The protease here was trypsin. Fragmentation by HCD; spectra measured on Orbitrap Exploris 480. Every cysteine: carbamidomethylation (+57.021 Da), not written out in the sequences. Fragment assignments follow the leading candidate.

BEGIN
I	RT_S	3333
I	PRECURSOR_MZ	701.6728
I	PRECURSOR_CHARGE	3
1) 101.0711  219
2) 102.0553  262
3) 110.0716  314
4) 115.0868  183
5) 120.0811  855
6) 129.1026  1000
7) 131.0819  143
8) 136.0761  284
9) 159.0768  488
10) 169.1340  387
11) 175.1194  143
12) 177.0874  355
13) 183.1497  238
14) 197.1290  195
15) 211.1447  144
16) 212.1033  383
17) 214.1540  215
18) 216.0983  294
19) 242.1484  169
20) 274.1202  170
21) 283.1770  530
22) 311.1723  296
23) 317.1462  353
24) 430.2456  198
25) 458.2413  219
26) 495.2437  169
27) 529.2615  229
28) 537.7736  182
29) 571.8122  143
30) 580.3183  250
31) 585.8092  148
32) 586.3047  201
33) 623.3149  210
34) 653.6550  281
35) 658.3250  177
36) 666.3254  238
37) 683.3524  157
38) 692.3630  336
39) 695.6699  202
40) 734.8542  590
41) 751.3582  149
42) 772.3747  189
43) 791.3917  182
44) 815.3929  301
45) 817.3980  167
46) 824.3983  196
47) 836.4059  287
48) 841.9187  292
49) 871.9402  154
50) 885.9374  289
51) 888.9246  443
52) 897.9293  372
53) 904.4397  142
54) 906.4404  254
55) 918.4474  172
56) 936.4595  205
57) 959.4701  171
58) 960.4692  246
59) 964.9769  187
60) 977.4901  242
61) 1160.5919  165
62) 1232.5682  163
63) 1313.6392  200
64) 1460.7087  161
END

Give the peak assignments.
120.0811 imm(F); 734.8542 y13(2+); 897.9293 y16-17(2+); 110.0716 imm(H); 841.9187 y15(2+); 653.6550 y17(3+); 102.0553 imm(E); 906.4404 y16(2+); 666.3254 y12(2+); 101.0711 imm(Q); 623.3149 y5; 695.6699 prec-18(3+); 1313.6392 y12-18; 772.3747 b7; 791.3917 y14(2+); 918.4474 y8; 274.1202 b3-18; 495.2437 y9(2+); 817.3980 y7; 1232.5682 y11; 175.1194 y1

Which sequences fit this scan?
1) GSFETIHVQDATGHEFATR [99%]
Probable second peptide in the scan: GGPVFGAGKDEDKQDLGVTGTG, charge 3, m/z 702.35; its peaks: 177.0874 y2; 212.1033 b3; 311.1723 b4; 458.2413 b5; 586.3047 b7